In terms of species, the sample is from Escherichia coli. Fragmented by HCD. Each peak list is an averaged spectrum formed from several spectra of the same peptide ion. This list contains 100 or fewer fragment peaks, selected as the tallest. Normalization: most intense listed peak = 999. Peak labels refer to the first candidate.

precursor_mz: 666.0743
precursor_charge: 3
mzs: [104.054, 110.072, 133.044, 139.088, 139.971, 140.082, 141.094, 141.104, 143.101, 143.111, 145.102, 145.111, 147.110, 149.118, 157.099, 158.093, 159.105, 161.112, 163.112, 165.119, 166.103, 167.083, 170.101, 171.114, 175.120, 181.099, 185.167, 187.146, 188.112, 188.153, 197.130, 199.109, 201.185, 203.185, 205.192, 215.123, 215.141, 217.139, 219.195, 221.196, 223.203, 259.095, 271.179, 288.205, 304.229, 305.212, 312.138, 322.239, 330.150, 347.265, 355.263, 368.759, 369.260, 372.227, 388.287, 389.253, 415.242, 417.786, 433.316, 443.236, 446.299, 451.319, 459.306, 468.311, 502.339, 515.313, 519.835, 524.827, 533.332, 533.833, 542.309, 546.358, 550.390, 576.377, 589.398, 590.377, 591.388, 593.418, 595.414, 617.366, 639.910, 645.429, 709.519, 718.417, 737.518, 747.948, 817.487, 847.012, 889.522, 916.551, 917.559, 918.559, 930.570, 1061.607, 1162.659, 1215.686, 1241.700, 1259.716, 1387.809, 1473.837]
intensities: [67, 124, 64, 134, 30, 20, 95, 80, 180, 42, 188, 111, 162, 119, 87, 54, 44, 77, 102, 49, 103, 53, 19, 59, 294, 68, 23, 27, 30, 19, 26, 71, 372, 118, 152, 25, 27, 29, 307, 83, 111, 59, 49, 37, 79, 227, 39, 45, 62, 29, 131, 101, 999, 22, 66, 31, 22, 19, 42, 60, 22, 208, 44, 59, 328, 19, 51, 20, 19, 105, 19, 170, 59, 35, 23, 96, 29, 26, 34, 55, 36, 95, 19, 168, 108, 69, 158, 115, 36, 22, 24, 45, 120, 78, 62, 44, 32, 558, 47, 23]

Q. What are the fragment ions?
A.
y1 +R: 175.120
y2 +L: 288.205
y3 +T: 389.253
y4 +L: 502.339
y5 +D: 617.366
y6 +T: 718.417
y7 +V: 817.487
y8 +L: 930.570
y9 +M: 1061.607
y10 +T: 1162.659
y11 +P: 1259.716
b1 +(+304.21)-K(+304.21): 737.518
b1++: 369.260
b2++ +P: 417.786
b3++ +T: 468.311
b4++ +M: 533.833
b5++ +L: 590.377
b6++ +V: 639.910
b8++ +TD: 747.948
y1-NH3: 158.093
y2-NH3: 271.179
y3-NH3: 372.227
y11-H2O: 1241.700
b3-H2O++: 459.306
b4-H2O++: 524.827
a1: 709.519
internal-PT-CO: 171.114
internal-PT-H2O: 181.099
internal-LT-CO: 187.146
internal-LT-H2O: 197.130
internal-PT: 199.109
internal-LT: 215.141
internal-PTM-H2O: 312.138
internal-PTM: 330.150
internal-PTML: 443.236
internal-PTMLV: 542.309
Imm-M: 104.054
intact tag: 305.212

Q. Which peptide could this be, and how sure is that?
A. (+304.21)-K(+304.21)PTMLVTDLTLR
ID confidence: 99%
Not ruled out: none found

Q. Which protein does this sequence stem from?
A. Catalase-peroxidase (katG, P13029), residues 370 to 381.

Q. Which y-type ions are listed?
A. y1, y2, y3, y4, y5, y6, y7, y8, y9, y10 and y11.